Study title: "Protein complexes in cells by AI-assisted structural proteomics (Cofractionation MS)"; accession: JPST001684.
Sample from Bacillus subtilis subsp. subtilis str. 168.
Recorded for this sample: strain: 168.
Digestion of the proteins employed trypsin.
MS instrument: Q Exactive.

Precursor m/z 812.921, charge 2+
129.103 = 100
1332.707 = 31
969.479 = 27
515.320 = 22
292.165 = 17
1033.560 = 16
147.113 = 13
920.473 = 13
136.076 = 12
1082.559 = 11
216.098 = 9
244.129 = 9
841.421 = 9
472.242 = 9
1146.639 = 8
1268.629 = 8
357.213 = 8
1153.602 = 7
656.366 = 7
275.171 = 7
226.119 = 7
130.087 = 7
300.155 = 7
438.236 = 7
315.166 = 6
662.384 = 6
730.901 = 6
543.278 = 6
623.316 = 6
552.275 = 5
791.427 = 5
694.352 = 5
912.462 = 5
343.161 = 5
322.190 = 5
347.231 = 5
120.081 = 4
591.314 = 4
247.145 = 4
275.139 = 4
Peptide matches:
  KDIDALGAFAANYGAK: 99%
Modified residues: none
Molecular formula: C73H113N19O23
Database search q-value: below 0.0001
Protein match: Aspartate--tRNA(Asp/Asn) ligase (aspS, O32038)
Protein positions: 339-354
Taxon: Bacillus subtilis
Measured neutral mass: 1623.827 Da
Matched peaks: 129.103 y1-H2O | 969.479 y10 | 147.113 y1 | 136.076 immonium Y | 1082.559 y11 | 244.129 b2 | 841.421 y8 | 472.242 b4 | 1268.629 y13 | 357.213 b3 | 1153.602 y12 | 656.366 b6 | 275.171 y3 | 226.119 b2-H2O | 130.087 y1-NH3 | 300.155 int. IDA | 438.236 y4 | 543.278 b5 | 623.316 y6 | 552.275 y5 | 694.352 y7 | 912.462 y9 | 120.081 immonium F